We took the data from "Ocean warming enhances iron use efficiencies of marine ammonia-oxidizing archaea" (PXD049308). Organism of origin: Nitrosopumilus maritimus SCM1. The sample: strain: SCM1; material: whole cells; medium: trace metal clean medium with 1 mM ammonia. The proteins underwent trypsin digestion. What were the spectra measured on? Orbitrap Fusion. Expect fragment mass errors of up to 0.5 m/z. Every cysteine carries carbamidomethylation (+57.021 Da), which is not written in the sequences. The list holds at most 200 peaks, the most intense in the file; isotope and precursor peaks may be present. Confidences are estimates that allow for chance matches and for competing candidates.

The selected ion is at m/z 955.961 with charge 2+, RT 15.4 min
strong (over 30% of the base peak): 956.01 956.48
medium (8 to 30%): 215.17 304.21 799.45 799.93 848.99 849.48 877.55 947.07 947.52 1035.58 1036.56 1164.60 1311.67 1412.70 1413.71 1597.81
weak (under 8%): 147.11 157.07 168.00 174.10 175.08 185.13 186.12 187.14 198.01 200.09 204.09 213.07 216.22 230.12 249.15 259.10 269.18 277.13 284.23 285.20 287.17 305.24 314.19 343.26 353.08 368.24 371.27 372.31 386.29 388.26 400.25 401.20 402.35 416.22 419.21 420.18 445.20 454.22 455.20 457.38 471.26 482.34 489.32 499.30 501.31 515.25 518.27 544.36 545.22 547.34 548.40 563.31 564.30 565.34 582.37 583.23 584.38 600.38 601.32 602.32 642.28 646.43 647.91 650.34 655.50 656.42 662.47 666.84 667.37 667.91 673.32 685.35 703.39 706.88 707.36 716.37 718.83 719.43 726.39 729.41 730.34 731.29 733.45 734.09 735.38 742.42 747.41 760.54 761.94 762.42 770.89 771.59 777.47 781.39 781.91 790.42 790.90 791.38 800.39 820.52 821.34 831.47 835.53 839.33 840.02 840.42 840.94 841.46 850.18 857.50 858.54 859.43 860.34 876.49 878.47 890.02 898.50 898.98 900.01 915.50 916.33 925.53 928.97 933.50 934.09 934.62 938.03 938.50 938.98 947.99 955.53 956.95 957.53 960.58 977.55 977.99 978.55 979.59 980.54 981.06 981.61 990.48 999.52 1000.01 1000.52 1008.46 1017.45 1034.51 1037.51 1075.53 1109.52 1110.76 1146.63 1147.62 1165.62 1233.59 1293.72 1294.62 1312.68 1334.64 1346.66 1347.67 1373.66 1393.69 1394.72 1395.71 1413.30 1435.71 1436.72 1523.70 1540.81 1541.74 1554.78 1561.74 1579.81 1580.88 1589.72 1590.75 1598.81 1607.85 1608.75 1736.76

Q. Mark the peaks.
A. 175.08 y1 +R, 304.21 y2 +E, 419.21 y3 +D, 547.34 y4 +K, 646.43 y5 +V, 733.45 y6 +S, 820.52 y7 +S, 877.55 y8 +G, 978.55 y9 +T, 1035.58 y10 +G, 1164.60 y11 +E, 1311.67 y12 +F, 656.42 y12++, 1412.70 y13 +T, 706.88 y13++, 1540.81 y14 +Q, 770.89 y14++, 1597.81 y15 +G, 799.45 y15++, 848.99 y16++ +V, 898.50 y17++ +V, 215.17 b2 +DV, 314.19 b3 +V, 371.27 b4 +G, 499.30 b5 +Q, 600.38 b6 +T, 747.41 b7 +F, 876.49 b8 +E, 933.50 b9 +G, 1034.51 b10 +T, 1607.85 b16, 1736.76 b17 +E, 287.17 y2-NH3, 716.37 y6-NH3, 960.58 y9-H2O, 1146.63 y11-H2O, 1293.72 y12-H2O, 1294.62 y12-NH3, 1394.72 y13-H2O, 1523.70 y14-NH3, 482.34 b5-NH3, 582.37 b6-H2O, 729.41 b7-H2O, 858.54 b8-H2O, 915.50 b9-H2O, 1346.66 b14-H2O, 1347.67 b14-NH3, 1589.72 b16-H2O, 1590.75 b16-NH3, 187.14 a2, 343.26 a4, 719.43 a7, 947.07 p-H2O++, 372.31 b4 M+1, 420.18 y3 M+1, 548.40 y4 M+1, 821.34 y7 M+1, 878.47 y8 M+1, 916.33 b9-H2O M+1, 979.59 y9 M+1, 1036.56 y10 M+1, 1165.62 y11 M+1, 1312.68 y12 M+1, 1541.74 y14 M+1, 1598.81 y15 M+1, 1608.75 b16 M+1

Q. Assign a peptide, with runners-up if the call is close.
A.
- DVVGQTFEGTGSSVKDER: firm, 99%

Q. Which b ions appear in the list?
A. b2, b3, b4, b5, b6, b7, b8, b9, b10, b16 and b17.